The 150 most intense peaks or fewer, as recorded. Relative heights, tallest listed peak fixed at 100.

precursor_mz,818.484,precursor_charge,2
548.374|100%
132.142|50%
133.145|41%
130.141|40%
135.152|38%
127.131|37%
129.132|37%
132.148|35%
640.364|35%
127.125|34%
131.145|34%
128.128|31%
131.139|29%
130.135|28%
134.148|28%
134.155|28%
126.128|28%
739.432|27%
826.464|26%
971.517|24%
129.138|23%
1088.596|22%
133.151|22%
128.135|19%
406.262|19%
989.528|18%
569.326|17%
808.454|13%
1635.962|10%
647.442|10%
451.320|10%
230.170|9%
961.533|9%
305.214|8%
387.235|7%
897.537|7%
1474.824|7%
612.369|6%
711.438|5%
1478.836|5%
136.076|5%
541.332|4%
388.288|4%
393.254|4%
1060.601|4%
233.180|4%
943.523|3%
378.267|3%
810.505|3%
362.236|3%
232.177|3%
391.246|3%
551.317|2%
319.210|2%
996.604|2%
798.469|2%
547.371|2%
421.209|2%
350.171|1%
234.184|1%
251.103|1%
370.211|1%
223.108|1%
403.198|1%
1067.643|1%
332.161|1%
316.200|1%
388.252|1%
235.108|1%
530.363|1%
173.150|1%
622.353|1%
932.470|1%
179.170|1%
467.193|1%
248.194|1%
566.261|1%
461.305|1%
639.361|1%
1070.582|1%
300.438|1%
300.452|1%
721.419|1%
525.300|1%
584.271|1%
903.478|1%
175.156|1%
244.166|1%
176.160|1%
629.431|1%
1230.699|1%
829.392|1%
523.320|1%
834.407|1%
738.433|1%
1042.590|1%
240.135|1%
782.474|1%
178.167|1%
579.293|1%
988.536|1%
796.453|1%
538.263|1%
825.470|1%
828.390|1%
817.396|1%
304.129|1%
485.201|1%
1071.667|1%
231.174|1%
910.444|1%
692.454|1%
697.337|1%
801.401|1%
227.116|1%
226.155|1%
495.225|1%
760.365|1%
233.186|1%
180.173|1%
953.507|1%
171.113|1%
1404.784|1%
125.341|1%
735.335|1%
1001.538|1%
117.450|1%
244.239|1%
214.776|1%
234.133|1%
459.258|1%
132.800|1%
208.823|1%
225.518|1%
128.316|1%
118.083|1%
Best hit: (+304.21)-TYAVSYVPK(+304.21) - firm
Modified residues: a TMTpro tag on the N-terminus and a TMTpro tag on K9; Chemical formula: C65[13C]14H124N12[15N]4O20; Monoisotopic mass: 1634.9529 Da; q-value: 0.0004; Observed mass: 1634.953 Da
Peak labels: 451.320: y1 +K(+304.21); 548.374: y2 +P; 647.442: y3 +V; 810.505: y4 +Y; 897.537: y5 +S; 996.604: y6 +V; 1067.643: y7 +A; 1230.699: y8 +Y; 406.262: b1 +(+304.21)-T; 569.326: b2 +Y; 640.364: b3 +A; 739.432: b4 +V; 826.464: b5 +S; 989.528: b6 +Y; 1088.596: b7 +V; 530.363: y2-H2O; 629.431: y3-H2O; 551.317: b2-H2O; 622.353: b3-H2O; 721.419: b4-H2O; 808.454: b5-H2O; 971.517: b6-H2O; 1070.582: b7-H2O; 378.267: a1; 541.332: a2; 612.369: a3; 711.438: a4; 798.469: a5; 961.533: a6; 1060.601: a7; 1635.962: prec; 171.113: int AV; 223.108: int SY-CO; 235.108: int YA; 251.103: int SY; 332.161: int VSY-H2O; 350.171: int VSY; 421.209: int YAVS; 136.076: imm Y; 305.214: tag ion; 126.128: tag reporter; 127.125: tag reporter; 127.131: tag reporter; 128.128: tag reporter; 128.135: tag reporter; 129.132: tag reporter; 129.138: tag reporter; 130.135: tag reporter; 130.141: tag reporter; 131.139: tag reporter; 131.145: tag reporter; 132.142: tag reporter; 132.148: tag reporter; 133.145: tag reporter; 133.151: tag reporter; 134.148: tag reporter; 134.155: tag reporter; 135.152: tag reporter

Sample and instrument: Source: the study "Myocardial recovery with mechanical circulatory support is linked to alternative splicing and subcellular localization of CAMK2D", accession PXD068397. Sample organism: Homo sapiens. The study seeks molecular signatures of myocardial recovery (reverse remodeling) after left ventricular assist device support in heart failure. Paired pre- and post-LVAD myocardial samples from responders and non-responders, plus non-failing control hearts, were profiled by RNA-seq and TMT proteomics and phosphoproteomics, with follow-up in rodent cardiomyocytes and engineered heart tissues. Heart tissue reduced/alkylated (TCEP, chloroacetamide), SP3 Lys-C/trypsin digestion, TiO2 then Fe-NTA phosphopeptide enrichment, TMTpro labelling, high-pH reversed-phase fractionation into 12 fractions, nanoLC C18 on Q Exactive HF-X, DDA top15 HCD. The digesting enzyme was trypsin. Measured on Q Exactive HF-X. Note that fragments of known charge are reported as if singly charged.